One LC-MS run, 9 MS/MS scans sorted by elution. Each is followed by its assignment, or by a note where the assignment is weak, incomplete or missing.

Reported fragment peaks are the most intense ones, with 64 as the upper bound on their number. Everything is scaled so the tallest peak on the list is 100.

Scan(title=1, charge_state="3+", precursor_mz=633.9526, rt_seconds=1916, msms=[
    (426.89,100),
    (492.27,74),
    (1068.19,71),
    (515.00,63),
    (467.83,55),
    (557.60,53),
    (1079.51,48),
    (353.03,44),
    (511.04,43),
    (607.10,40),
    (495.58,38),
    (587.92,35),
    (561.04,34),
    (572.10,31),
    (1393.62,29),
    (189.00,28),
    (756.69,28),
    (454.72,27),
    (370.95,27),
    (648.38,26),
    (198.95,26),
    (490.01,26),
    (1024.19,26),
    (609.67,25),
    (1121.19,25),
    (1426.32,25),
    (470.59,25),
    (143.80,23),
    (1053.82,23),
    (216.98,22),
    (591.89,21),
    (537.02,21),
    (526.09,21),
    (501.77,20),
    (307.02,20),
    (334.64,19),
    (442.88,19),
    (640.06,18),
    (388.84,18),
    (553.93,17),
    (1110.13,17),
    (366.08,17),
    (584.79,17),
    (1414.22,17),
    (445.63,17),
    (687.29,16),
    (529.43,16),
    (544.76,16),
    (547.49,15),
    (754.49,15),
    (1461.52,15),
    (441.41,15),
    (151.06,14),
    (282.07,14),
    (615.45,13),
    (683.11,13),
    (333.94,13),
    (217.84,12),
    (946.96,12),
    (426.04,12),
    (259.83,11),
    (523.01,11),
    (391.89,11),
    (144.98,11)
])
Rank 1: TASEPTSSAAGDAADQHGAR (0.30); else something unlisted (0.70)
Observed mass: 1898.836 Da
Peak identities: 529.43 = b12-H2O 2+, 609.67 = b14 2+, 648.38 = y14-H2O 2+, 683.11 = y6, 754.49 = y7, 756.69 = y16 2+, 1068.19 = y11

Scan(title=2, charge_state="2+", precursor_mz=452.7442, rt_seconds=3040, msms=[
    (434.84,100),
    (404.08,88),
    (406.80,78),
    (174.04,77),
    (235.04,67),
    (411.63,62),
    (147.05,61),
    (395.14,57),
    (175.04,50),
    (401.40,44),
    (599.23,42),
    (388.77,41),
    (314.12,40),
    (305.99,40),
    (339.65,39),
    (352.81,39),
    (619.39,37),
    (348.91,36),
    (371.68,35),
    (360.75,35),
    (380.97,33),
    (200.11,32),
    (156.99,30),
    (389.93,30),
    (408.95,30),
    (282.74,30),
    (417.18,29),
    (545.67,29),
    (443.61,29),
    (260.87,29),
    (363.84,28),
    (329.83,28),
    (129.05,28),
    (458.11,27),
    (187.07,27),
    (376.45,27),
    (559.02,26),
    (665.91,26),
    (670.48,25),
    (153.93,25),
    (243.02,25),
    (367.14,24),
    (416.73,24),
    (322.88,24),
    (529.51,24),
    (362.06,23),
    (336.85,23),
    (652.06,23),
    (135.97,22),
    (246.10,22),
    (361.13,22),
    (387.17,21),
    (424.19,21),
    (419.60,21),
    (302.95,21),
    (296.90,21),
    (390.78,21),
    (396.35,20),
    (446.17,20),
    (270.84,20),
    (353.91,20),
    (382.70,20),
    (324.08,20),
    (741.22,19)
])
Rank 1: VSM(ox)LPDVK (0.55); else something unlisted (0.45)
Observed mass: 903.474 Da
Peak identities: 129.05 = y1-H2O, 147.05 = y1, 187.07 = b2, 246.10 = y2, 305.99 = a3, 361.13 = y3, 443.61 = parent-H2O 2+, 458.11 = y4

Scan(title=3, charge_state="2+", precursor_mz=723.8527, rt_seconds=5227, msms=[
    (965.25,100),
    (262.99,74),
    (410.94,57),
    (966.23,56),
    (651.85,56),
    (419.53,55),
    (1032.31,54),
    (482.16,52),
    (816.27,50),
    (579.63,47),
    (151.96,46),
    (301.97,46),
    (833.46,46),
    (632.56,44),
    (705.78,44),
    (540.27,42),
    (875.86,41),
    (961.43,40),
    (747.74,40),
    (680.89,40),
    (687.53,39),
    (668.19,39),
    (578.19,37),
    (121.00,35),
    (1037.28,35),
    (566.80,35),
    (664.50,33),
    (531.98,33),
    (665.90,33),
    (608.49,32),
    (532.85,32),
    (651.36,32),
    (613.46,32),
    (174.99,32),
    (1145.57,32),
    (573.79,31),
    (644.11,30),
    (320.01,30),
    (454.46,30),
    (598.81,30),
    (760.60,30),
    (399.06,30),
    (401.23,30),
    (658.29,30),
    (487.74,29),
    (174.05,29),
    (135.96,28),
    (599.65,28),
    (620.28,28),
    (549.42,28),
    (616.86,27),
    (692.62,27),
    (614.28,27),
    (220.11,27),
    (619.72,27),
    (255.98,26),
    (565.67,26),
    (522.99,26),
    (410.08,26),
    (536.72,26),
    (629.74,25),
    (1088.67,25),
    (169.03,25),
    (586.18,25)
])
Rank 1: unknown
Observed mass: 1445.691 Da

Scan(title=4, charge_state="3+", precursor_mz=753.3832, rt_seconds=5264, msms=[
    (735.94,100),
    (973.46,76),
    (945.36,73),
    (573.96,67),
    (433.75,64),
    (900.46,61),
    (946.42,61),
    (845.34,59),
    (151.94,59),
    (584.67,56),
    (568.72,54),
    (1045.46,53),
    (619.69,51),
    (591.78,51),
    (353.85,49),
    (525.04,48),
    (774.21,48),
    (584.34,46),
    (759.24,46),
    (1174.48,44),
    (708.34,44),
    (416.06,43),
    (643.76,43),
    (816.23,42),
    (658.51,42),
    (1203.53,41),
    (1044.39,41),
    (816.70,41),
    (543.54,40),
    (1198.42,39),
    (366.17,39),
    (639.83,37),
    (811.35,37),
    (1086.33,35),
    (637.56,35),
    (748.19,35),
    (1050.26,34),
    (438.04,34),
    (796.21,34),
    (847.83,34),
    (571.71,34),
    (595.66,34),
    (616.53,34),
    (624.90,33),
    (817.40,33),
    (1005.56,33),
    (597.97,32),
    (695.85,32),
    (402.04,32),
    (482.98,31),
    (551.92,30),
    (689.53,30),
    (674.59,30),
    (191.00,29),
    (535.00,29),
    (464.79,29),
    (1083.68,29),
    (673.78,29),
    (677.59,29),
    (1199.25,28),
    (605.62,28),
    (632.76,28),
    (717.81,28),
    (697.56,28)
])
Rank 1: none found
Observed mass: 2257.128 Da

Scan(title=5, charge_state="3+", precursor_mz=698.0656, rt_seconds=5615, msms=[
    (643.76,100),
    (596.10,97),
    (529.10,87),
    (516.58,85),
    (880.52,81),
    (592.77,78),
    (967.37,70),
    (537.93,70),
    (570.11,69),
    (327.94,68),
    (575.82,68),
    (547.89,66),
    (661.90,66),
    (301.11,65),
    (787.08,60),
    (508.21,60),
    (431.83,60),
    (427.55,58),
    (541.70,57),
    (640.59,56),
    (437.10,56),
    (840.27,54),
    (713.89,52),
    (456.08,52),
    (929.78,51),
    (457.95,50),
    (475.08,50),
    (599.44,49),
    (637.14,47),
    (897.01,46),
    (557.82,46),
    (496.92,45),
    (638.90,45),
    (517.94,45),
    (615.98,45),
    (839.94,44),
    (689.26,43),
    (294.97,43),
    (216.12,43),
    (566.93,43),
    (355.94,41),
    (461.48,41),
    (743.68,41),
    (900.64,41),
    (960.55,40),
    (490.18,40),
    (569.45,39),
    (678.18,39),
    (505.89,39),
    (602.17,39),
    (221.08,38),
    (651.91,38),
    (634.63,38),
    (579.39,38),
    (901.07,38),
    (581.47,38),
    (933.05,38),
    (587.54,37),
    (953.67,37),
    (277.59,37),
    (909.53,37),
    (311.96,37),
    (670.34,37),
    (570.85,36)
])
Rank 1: ASAAIKAGYFKDQIVPVVSK (0.35); else something unlisted (0.65)
Observed mass: 2091.175 Da
Peak identities: 301.11 = b4, 529.10 = y5, 670.34 = b8, 839.94 = y15 2+, 880.52 = b17 2+, 929.78 = b18 2+, 967.37 = y18 2+

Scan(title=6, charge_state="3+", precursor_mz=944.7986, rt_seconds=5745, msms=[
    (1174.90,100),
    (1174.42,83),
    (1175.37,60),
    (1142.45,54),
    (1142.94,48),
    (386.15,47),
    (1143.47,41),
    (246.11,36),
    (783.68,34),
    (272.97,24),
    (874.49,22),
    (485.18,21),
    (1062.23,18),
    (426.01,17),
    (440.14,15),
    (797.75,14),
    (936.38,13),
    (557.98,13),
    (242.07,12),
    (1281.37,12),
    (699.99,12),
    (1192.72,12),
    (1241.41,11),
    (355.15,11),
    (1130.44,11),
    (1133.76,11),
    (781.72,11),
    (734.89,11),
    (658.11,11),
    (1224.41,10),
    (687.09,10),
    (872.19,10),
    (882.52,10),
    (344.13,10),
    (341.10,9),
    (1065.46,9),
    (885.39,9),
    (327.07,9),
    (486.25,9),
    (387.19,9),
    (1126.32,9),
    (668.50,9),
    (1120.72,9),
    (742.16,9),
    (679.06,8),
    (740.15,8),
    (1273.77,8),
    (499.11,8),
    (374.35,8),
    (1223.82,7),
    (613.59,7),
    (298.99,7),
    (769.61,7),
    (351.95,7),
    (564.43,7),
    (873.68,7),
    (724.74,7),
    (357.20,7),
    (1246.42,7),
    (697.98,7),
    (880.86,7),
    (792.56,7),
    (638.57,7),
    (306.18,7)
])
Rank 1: SGQLVPETQTTVTM(ox)EEGRPPFVADAR (0.70); else something unlisted (0.30)
Observed mass: 2831.374 Da
Peak identities: 246.11 = y2, 272.97 = b3, 344.13 = y3-NH3, 386.15 = b4, 387.19 = b4 isotope, 485.18 = b5, 486.25 = b5 isotope, 783.68 = y21 3+, 874.49 = b16 2+, 1126.32 = y20 2+, 1142.45 = b11, 1142.94 = b21-H2O 2+ or b21-NH3 2+, 1174.90 = y21 2+, 1224.41 = y22 2+ or b12-NH3, 1241.41 = b12

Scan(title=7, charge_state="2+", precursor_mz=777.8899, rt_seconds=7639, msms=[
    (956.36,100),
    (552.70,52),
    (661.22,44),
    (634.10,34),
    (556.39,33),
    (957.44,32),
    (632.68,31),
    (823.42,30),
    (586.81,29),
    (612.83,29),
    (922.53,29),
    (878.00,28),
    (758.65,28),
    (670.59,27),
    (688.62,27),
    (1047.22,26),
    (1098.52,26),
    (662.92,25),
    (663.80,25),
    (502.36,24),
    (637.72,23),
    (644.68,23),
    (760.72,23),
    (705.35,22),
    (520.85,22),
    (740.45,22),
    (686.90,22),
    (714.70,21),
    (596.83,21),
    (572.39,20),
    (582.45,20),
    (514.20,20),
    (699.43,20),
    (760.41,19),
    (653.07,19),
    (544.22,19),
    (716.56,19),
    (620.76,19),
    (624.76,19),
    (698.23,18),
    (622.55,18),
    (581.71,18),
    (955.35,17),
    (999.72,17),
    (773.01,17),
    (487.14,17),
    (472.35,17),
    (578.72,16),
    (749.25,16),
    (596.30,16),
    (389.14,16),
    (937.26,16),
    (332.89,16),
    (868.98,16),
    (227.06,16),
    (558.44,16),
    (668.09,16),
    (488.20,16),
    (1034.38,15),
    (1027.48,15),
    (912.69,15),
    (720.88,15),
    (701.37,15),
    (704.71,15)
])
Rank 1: no peptide assigned
Observed mass: 1553.765 Da

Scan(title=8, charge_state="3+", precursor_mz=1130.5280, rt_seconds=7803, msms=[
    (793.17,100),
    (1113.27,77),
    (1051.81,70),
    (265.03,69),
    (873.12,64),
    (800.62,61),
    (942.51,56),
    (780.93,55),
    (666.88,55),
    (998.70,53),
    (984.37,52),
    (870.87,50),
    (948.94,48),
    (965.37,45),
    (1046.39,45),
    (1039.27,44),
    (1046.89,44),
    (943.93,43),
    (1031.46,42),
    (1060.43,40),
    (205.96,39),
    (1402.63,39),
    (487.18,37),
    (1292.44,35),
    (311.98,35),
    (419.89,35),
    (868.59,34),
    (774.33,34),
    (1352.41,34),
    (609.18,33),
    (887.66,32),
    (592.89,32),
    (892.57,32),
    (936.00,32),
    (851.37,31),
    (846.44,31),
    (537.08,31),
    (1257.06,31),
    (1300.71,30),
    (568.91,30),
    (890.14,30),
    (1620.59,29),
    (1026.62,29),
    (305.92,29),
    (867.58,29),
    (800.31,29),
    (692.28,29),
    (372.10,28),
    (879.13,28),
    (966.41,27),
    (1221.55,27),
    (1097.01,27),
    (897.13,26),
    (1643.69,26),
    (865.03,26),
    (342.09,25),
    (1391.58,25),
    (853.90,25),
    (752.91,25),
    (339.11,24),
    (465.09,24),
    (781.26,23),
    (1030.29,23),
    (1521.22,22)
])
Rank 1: unidentified
Observed mass: 3388.562 Da

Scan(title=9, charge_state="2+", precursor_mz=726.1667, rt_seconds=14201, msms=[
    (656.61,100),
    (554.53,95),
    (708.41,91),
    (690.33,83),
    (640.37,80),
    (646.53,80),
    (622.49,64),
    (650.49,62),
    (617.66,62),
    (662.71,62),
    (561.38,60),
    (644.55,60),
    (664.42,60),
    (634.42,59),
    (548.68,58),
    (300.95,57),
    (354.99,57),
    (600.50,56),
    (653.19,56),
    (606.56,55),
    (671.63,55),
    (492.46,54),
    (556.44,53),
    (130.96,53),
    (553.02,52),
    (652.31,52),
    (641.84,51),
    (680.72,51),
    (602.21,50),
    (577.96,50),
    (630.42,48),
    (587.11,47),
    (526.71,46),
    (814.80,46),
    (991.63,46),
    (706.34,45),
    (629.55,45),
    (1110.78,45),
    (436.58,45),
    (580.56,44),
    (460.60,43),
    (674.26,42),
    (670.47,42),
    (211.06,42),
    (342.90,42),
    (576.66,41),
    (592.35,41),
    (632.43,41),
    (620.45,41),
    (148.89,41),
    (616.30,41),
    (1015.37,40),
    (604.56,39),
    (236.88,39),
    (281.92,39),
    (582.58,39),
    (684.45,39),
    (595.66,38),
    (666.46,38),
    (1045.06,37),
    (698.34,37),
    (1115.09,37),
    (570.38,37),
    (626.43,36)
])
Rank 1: no reliable match
Observed mass: 1450.319 Da

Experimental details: The origin of the sample is Cupriavidus necator H16. The sample: strain: H16 (ATCC 17699); material: cell pellet; medium: defined minimal medium DSM 55 modified. Digestion was done with trypsin. The experiment used Orbitrap Fusion Lumos as its mass spectrometer. The fragment scans are low resolution (about ±0.5 m/z).